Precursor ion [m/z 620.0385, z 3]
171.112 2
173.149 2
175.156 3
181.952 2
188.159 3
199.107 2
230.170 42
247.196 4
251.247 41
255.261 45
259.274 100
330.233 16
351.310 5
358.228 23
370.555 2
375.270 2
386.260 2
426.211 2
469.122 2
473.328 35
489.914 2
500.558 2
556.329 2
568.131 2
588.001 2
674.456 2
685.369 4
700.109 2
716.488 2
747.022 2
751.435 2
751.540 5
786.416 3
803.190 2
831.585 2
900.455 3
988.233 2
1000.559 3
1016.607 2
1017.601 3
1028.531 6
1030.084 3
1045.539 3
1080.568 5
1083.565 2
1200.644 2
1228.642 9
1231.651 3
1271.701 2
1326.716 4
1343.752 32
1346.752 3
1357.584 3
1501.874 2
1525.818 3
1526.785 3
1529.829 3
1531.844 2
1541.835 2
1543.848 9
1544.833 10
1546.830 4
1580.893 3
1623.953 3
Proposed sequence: [TMT6plex]-QPTETNQK[TMT6plex]PK[TMT6plex]
Confidence in the match: 0.99
Modified residues: a TMT 6/10/11-plex tag on the N-terminus, a TMT 6/10/11-plex tag on K8 and a TMT 6/10/11-plex tag on K10 | Formula: C73[13C]12H143N18[15N]3O24 | Theoretical neutral mass: 1857.0928 Da | Matched intensity: 27% | Bonds covered: 7 of 9 | From protein: PH domain-containing protein (MGAL_10B044939, A0A8B6BYC6) | Position in protein: 34-43 | Protein's organism: Mytilus galloprovincialis | Measured neutral mass: 1857.094 Da | Stretches of unproven order: P2-T3, P9-K10
Ions assigned:
230.170,whole tag
330.233,a1+
358.228,b1+
473.328,y2+
556.329,b3+
685.369,b4+
786.416,b5+
900.455,b6+
1028.531,b7+

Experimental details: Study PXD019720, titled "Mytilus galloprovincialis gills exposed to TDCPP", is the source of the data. The biological source of the sample is Mytilus galloprovincialis. Conditions of this sample: run type: fraction series; material: gills; mixed conditions: control, solvent control (acetone) and TDCPP 10 µg/L at 7 and 28 days; extract: high pH reversed-phase peptide fraction; fraction: fraction 5. Proteolysis was carried out with trypsin. The peptides were measured on LTQ Orbitrap Elite.